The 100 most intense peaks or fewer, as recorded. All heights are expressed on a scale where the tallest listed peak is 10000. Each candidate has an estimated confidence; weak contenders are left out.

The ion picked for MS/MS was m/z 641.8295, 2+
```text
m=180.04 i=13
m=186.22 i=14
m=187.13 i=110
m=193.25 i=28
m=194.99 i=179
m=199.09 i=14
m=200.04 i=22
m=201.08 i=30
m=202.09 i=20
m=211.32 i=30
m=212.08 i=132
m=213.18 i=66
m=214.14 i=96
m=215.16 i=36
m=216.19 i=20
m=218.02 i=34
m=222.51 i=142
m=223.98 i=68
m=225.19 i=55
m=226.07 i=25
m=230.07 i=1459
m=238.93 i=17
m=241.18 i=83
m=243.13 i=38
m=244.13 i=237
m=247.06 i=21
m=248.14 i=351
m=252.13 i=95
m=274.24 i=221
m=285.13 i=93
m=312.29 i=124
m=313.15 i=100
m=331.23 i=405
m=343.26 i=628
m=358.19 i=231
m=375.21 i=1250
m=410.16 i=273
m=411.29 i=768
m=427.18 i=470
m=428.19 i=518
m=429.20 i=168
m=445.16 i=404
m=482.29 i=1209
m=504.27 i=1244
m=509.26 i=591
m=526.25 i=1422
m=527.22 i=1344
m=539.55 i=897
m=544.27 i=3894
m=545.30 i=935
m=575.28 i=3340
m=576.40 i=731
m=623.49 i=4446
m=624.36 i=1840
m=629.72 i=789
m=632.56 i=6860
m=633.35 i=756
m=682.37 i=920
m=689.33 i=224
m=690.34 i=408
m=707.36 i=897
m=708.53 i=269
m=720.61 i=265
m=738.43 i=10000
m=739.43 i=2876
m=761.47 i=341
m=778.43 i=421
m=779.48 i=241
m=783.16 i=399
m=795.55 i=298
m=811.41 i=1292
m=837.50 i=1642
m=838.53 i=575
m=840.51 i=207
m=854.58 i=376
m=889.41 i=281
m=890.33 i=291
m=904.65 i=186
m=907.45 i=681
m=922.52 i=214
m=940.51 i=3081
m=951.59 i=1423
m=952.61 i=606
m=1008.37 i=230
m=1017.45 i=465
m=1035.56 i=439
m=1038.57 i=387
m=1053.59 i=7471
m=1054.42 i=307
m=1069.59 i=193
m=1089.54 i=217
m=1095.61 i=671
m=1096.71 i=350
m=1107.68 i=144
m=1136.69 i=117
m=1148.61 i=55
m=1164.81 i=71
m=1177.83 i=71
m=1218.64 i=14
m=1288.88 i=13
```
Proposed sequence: TQLEETVAYTK
Est. probability: 99%
Elemental formula: C56H91N13O21 | Theoretical neutral mass: 1281.6452 Da | Precursor error: -0.6 ppm | Source protein: Uncharacterized protein (NWMN_1631, A0A0H3KH29) | Order not fixed by the main ion series: T1-Q2, T6-V7, T10-K11
Peaks accounted for: 248.14 -> y2 +TK, 411.29 -> y3 +Y, 482.29 -> y4 +A, 682.37 -> y6 +TV, 811.41 -> y7 +E, 940.51 -> y8 +E, 1053.59 -> y9 +L, 230.07 -> b2 +TQ, 343.26 -> b3 +L, 922.52 -> y8-H2O, 854.58 -> b8-H2O, 1017.45 -> b9-H2O, 632.56 -> prec-H2O 2+, 1054.42 -> y9 M+1

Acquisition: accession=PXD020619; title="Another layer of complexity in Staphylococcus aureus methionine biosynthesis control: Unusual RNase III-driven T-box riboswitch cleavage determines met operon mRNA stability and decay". Source organism: Staphylococcus aureus subsp. aureus str. Newman. Sample conditions: strain: Newman; material: cells; medium: chemically defined medium without methionine; treatment: methionine addition after methionine deprivation; dose: 10 mM methionine. Cleavage enzyme: trypsin. Fragment masses are of low resolution, good to about 0.5 m/z.